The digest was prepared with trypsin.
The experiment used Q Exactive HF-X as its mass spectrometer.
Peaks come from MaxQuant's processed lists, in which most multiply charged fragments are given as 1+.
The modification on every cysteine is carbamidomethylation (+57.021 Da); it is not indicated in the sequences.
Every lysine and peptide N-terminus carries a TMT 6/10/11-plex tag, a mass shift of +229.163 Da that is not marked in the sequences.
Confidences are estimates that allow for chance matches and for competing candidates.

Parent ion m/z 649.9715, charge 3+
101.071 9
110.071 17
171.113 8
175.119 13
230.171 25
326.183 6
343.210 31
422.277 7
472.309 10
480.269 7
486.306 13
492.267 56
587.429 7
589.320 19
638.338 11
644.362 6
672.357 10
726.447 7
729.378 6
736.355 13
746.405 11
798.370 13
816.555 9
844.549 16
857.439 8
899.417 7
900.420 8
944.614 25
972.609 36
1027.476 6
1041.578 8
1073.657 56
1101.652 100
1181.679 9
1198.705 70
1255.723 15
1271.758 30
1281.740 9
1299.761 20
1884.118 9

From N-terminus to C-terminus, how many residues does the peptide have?
Peptide length = 15 residues.

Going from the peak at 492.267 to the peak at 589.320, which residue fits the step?
Delta = 97.053; match: proline (P) (residue mass 97.053).

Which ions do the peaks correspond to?
y1 175.119 | y3 343.210 | y4 480.269 | y6 638.338 | y7 798.370 | y8 899.417 | y9 1027.476 | b2 492.267 | b3 589.320 | b4 736.355 | y3-17 326.183 | b4-64 672.357 | b5-64 729.378 | b6-64 857.439 | immonium Q 101.071 | immonium H 110.071 | tag ion 230.171 | y8 13C 900.420

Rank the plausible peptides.
FDPM(ox)GQQTCSAHPAR, 99%

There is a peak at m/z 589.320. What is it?
The peak at m/z 589.320 is assigned to b3, which represents the first 3 residues (FDP), charge 1+.

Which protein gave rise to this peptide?
H/ACA ribonucleoprotein complex subunit 3 (NOP10, Q9NPE3), residues 20 to 34.

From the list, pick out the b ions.
b2, b3 and b4.